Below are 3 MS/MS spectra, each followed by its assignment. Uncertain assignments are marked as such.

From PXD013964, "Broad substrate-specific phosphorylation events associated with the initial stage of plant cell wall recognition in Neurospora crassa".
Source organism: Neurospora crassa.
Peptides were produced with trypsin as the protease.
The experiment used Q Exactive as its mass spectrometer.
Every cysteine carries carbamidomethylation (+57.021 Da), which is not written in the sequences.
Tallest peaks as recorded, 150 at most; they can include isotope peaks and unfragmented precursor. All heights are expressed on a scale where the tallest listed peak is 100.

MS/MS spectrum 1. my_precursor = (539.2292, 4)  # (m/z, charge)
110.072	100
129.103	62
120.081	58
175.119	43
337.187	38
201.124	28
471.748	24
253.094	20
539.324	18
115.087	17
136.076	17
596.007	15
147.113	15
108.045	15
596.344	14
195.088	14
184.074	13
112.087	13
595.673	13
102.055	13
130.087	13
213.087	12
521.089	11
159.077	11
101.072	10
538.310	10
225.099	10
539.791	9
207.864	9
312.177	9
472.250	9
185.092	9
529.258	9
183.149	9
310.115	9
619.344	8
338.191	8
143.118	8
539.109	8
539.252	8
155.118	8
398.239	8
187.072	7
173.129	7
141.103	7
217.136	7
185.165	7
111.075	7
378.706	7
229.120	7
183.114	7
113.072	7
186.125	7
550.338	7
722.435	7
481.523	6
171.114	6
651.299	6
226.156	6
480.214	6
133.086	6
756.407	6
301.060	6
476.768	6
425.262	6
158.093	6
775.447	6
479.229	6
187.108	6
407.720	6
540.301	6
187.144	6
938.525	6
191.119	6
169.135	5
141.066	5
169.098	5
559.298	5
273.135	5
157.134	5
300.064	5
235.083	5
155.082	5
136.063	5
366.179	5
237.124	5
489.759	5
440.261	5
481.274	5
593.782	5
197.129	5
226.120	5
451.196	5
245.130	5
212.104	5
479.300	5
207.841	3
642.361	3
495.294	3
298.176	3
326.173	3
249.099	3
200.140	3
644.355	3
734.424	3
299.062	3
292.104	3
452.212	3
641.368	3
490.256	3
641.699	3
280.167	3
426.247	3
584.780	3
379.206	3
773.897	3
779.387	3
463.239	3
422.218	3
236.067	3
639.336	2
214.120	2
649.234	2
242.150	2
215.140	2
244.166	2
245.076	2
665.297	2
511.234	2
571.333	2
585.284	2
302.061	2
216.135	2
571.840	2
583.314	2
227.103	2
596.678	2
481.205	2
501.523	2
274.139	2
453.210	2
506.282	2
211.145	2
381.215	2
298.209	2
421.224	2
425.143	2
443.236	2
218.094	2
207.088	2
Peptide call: QRT[Phospho]AEADDEDGAGTTSHRR isolated at M+1
Certainty: tentative
Assigned peaks:
mz,ion
101.072,a(1)
102.055,E immonium
110.072,H immonium
111.075,H immonium isotope
112.087,R-NH3 immonium
158.093,y(1)-NH3
175.119,y(1)
407.720,y(7) 2+
443.236,y(8) 2+
463.239,y(9)-NH3 2+
471.748,y(9) 2+
472.250,y(9) 2+ isotope
529.258,y(10) 2+
584.780,y(11)-H2O 2+
585.284,y(11)-H2O 2+ isotope
593.782,y(11) 2+
639.336,y(5)-NH3
649.234,b(5)-NH3
651.299,y(12) 2+

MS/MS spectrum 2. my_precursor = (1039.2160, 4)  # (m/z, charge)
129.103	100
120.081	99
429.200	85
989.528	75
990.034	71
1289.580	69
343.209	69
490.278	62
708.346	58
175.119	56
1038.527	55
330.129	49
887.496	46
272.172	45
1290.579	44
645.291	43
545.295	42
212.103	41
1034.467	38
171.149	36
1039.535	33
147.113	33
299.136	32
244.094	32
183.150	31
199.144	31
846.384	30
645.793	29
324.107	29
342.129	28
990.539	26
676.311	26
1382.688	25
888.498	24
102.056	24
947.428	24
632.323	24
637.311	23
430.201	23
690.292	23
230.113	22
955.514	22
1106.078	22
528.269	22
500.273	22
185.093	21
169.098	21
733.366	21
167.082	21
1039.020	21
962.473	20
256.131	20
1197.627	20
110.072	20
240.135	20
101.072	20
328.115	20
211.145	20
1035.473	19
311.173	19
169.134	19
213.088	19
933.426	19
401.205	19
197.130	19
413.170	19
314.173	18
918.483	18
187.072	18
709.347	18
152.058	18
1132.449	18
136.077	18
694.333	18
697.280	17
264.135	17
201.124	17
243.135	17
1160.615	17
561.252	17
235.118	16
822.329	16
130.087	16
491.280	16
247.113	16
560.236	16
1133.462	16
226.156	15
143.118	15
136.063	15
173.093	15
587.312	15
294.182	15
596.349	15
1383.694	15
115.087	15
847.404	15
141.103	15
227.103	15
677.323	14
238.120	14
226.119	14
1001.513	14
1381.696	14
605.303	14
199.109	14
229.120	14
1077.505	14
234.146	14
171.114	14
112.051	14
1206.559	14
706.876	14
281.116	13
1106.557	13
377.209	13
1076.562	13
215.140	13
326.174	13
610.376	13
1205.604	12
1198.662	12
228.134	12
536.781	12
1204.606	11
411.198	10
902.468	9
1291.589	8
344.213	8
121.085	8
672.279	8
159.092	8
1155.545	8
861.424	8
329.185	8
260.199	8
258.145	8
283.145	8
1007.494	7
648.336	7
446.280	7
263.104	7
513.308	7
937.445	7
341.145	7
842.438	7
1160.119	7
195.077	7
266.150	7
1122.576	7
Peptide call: RS[Phospho]PEFSTNGTDQAEQEVHLGSSALLEPDDTQQDFPAR isolated at M+1
Certainty: tentative
Alternative assignments: RS[Phospho]PEFSTN[Deamidated]GTDQAEQEVHLGSSALLEPDDTQQDFPAR (speculative)
Either deamidation, or the instrument picked a heavier isotope.
Species: Neurospora crassa
Assigned peaks, taking the likeliest candidate:
mz,ion
101.072,Q immonium
102.056,E immonium
110.072,H immonium
120.081,F immonium
121.085,F immonium isotope
175.119,y(1)
240.135,internal LGS-H2O
258.145,internal LGS
324.107,b(2)
328.115,internal PDD
342.129,internal EPD
343.209,y(3)
344.213,y(3) isotope
490.278,y(4)
491.280,y(4) isotope
605.303,y(5)
645.291,y(11) 2+
645.793,y(11) 2+ isotope
697.280,b(5)
733.366,y(6)
861.424,y(7)
962.473,y(8)
1034.467,precursor-H2O 4+
1077.505,y(9)
1289.580,y(11)
1290.579,y(11) isotope
1291.589,y(11) 2nd isotope

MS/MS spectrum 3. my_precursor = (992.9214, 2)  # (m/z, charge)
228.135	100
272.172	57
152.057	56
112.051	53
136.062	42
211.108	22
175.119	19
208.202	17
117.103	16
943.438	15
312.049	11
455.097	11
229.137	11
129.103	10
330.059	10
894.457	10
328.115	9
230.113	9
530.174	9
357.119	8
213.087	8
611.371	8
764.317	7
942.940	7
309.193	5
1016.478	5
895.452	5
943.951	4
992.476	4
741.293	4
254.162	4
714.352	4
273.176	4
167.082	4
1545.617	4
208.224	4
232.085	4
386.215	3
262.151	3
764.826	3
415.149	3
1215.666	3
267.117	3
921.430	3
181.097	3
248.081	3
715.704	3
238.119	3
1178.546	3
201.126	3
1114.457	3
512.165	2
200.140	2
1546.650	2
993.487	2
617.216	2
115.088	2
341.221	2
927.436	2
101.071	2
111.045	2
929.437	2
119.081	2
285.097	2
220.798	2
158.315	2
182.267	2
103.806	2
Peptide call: VQIPDDSDSGSAAGSASS[Phospho]PR isolated at M+1
Certainty: good
Species: Neurospora crassa
Assigned peaks:
mz,ion
101.071,Q immonium
175.119,y(1)
200.140,a(2)
211.108,b(2)-NH3
228.135,b(2)
229.137,b(2) isotope
230.113,internal SAA
254.162,y(2)-H2O
272.172,y(2)
273.176,y(2) isotope
328.115,internal PDD
341.221,b(3)
415.149,internal PDDS
530.174,internal PDDSD
714.352,y(8)-H3PO4
741.293,y(7)
929.437,y(11)-H3PO4
943.438,precursor-H3PO4 2+
1016.478,y(12)-H3PO4
1114.457,y(12)